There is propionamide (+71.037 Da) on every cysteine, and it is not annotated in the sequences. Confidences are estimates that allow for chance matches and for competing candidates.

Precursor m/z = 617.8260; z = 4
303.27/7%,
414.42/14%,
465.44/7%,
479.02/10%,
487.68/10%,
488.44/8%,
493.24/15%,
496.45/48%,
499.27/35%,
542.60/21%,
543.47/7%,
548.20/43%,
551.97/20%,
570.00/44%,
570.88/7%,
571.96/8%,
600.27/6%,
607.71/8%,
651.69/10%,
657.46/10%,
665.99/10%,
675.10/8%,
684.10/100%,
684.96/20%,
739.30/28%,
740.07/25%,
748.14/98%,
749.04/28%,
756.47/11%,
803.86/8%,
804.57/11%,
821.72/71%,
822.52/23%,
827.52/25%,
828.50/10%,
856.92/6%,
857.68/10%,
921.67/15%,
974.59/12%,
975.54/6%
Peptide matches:
* KSLGLQEAFQEVFPIESFDKR: fairly confident, 90%
Modifications: none | Elemental formula: C113H174N28O34 | Calculated mass: 2467.2747 Da | Error: +0.1 ppm | Intensity explained: 68% | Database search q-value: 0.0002 | Observed mass: 2467.275 Da | Order not shown by the fragments: K1-Q6, E11-V12, P14-D19, K20-R21
Identified fragments:
303.27/7% y2,
414.42/14% b8(2+),
465.44/7% ?,
479.02/10% ?,
487.68/10% ?,
488.44/8% ?,
493.24/15% ?,
496.45/48% y8(2+),
499.27/35% b5 or y12(3+),
542.60/21% ?,
543.47/7% ?,
548.20/43% y13(3+),
551.97/20% b10(2+),
570.00/44% y9(2+),
570.88/7% ?,
571.96/8% y14(3+),
600.27/6% ?,
607.71/8% ?,
651.69/10% ?,
657.46/10% ?,
665.99/10% b12(2+),
675.10/8% y11-H2O(2+),
684.10/100% y11(2+),
684.96/20% ?,
739.30/28% ?,
740.07/25% ?,
748.14/98% y12(2+),
749.04/28% ?,
756.47/11% b7,
803.86/8% ?,
804.57/11% ?,
821.72/71% y13(2+),
822.52/23% ?,
827.52/25% b8,
828.50/10% b8 13C,
856.92/6% y14(2+),
857.68/10% ?,
921.67/15% y15(2+),
974.59/12% b9,
975.54/6% b9 13C

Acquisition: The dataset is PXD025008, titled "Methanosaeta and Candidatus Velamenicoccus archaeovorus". Conditions of this sample: run type: fraction series; organism: Methanosaeta and Candidatus Velamenicoccus archaeovorus (enrichment culture); material: cells; medium: methanogenic medium with limonene as carbon source; extract: 10 000 S pellet (10kS cells); fraction: gel slice 02. Protease for the digest: trypsin. These are CID spectra acquired on LTQ Orbitrap Velos. Fragment m/z values are accurate only to about 0.5.